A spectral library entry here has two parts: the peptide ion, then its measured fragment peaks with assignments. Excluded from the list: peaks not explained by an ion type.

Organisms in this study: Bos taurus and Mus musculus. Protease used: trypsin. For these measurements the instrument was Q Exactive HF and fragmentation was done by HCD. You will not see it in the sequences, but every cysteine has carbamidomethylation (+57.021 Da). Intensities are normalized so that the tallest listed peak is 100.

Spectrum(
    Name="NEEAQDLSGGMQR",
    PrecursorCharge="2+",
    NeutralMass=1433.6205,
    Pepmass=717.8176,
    ions=[
    (1191.535,44,"y11"),
    (1062.505,71,"y10"),
    (991.463,52,"y9"),
    (974.434,12,"y9-NH3"),
    (973.452,14,"y9-H2O"),
    (863.404,76,"y8"),
    (748.374,65,"y7"),
    (635.293,85,"y6"),
    (548.262,49,"y5"),
    (491.245,14,"y4"),
    (444.171,16,"b4"),
    (426.159,10,"b4-H2O"),
    (373.135,59,"b3"),
    (356.111,14,"b3-NH3"),
    (316.149,13,"internal-DLS"),
    (244.093,100,"b2"),
    (226.083,35,"b2-H2O"),
    (216.098,56,"a2"),
    (201.123,20,"internal-LS"),
    (175.119,64,"y1"),
    (158.092,11,"y1-NH3"),
    (102.055,18,"E immonium")
]
)
Probability: 0.99

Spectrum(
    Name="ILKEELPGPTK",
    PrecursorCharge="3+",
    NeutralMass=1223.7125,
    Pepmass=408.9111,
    ions=[
    (870.451,9,"y8"),
    (613.356,17,"b5"),
    (585.359,16,"a5"),
    (499.287,80,"y5"),
    (484.314,5,"b4"),
    (482.263,7,"y5-NH3"),
    (481.275,12,"y5-H2O"),
    (402.234,46,"y4"),
    (387.188,8,"internal-KEE"),
    (384.222,7,"y4-H2O"),
    (372.176,6,"internal-EEL"),
    (353.180,7,"internal-PGPT"),
    (345.213,27,"y3"),
    (327.205,7,"y3-H2O"),
    (259.092,6,"internal-EE"),
    (258.143,6,"internal-KE"),
    (256.128,7,"internal-GPT"),
    (250.147,37,"y5++"),
    (248.160,8,"y2"),
    (242.187,8,"internal-LK"),
    (240.133,6,"internal-KE-H2O"),
    (227.175,9,"b2"),
    (199.180,23,"a2"),
    (199.107,6,"internal-PT"),
    (171.112,6,"internal-PT-CO"),
    (155.081,16,"internal-PG"),
    (147.113,19,"y1"),
    (130.086,9,"y1-NH3"),
    (129.102,59,"y1-H2O"),
    (127.086,9,"internal-PG-CO"),
    (86.097,100,"L/I immonium")
]
)
Probability: 0.99

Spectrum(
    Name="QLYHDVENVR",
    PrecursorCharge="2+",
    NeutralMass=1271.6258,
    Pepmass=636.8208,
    ions=[
    (1031.493,61,"y8"),
    (868.425,58,"y7"),
    (731.370,100,"y6"),
    (640.272,28,"b5-NH3"),
    (628.306,46,"precursor-NH3++"),
    (627.816,32,"precursor-H2O++"),
    (616.341,65,"y5"),
    (434.717,65,"y7++"),
    (388.233,20,"y3"),
    (242.152,33,"b2"),
    (224.140,38,"b2-H2O"),
    (214.155,51,"a2"),
    (175.119,94,"y1"),
    (136.076,74,"Y immonium"),
    (110.072,76,"H immonium"),
    (102.055,19,"E immonium")
]
)
Probability: 0.99